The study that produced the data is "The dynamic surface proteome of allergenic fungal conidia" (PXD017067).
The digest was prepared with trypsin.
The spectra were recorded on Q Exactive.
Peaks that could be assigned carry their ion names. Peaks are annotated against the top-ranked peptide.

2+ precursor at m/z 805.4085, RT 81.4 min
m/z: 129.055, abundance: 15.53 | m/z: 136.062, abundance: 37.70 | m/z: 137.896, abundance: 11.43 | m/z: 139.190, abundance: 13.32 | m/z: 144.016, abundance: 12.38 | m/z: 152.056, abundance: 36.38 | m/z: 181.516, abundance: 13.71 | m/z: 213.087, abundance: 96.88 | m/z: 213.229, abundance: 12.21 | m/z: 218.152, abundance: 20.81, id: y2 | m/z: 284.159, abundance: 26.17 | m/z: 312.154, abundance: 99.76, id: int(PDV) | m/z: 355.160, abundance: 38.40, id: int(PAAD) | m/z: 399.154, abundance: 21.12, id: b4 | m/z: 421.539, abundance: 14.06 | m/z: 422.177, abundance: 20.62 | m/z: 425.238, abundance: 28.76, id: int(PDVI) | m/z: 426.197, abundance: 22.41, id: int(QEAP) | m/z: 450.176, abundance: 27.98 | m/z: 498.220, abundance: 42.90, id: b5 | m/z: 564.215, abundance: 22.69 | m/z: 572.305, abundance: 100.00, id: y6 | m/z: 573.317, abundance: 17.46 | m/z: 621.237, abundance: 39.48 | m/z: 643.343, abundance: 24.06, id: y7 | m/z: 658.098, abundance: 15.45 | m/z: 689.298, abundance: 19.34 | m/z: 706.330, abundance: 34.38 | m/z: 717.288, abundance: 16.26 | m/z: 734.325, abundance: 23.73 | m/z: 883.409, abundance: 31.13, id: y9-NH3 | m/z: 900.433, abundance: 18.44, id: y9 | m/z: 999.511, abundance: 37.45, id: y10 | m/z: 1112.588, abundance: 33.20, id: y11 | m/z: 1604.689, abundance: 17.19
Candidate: ADPDVIVQEAPAADAK (strong)
Modifications: none; Molecular formula: C69H112N18O26; Monoisotopic mass: 1608.7995 Da; Backbone bonds with an ion: 7 of 15; From protein: Phosphatidylinositol transfer protein sfh5 (sfh5, Q4WEP0); Position in protein: 409-424; Measured neutral mass: 1608.802 Da; Order not fixed by the main ion series: A1-D4, Q8-E9, P11-D14, A15-K16